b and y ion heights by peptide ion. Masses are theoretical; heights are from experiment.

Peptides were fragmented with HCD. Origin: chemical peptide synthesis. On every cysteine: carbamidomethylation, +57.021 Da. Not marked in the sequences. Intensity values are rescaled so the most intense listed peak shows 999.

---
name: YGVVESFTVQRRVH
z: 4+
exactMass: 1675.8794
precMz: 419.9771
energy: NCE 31
mz: [679.370, 635.304, 629.836, 565.315, 548.271, 521.799, 448.265, 419.229, 411.246, 397.741, 348.207, 348.202, 320.160, 299.179, 255.145, 221.092, 156.077]
y: [395, 19, 485, 883, 19, 548, 999, 277, 19, 181, 65, 65, 397, 34, 15, 201, 270]
ann: ["y11²⁺", "b6", "y10²⁺", "y9²⁺", "b5", "y8²⁺", "y7²⁺", "b4", "y3", "y6²⁺", "y5²⁺", "y8³⁺", "b3", "y7³⁺", "y2", "b2", "y1"]

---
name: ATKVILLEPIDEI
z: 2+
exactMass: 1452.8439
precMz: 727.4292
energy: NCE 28
mz: [1322.757, 1281.766, 1193.714, 1078.687, 1054.603, 965.603, 941.519, 868.550, 828.435, 739.508, 715.351, 661.882, 626.424, 597.361, 586.308, 513.340, 489.255, 483.305, 434.779, 400.255, 376.171, 370.257, 301.187, 261.145, 173.092, 132.102]
y: [65, 12, 115, 166, 12, 37, 61, 599, 30, 558, 292, 18, 329, 107, 999, 311, 25, 147, 30, 172, 165, 8, 54, 63, 26, 93]
ann: ["b12", "y11", "b11", "b10", "y9", "b9", "y8", "b8", "y7", "b7", "y6", "b12²⁺", "b6", "b11²⁺", "y5", "b5", "y4", "b9²⁺", "b8²⁺", "b4", "y3", "b7²⁺", "b3", "y2", "b2", "y1"]

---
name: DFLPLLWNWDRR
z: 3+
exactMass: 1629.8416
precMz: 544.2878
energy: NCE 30
mz: [684.880, 628.338, 579.812, 523.270, 466.728, 376.187, 331.220, 263.103, 175.119]
y: [225, 999, 58, 52, 19, 12, 104, 242, 39]
ann: ["y10²⁺", "y9²⁺", "y8²⁺", "y7²⁺", "y6²⁺", "b3", "y2", "b2", "y1"]

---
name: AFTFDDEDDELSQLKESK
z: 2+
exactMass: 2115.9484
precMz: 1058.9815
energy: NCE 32
mz: [1650.734, 1535.707, 1420.680, 1291.638, 1176.611, 1061.584, 949.929, 932.541, 819.457, 732.425, 604.366, 491.282, 363.187, 320.160, 234.145, 219.113, 147.113]
y: [888, 607, 579, 361, 650, 447, 379, 410, 851, 260, 772, 999, 471, 881, 468, 780, 410]
ann: ["y14", "y13", "y12", "y11", "y10", "y9", "y16²⁺", "y8", "y7", "y6", "y5", "y4", "y3", "b3", "y2", "b2", "y1"]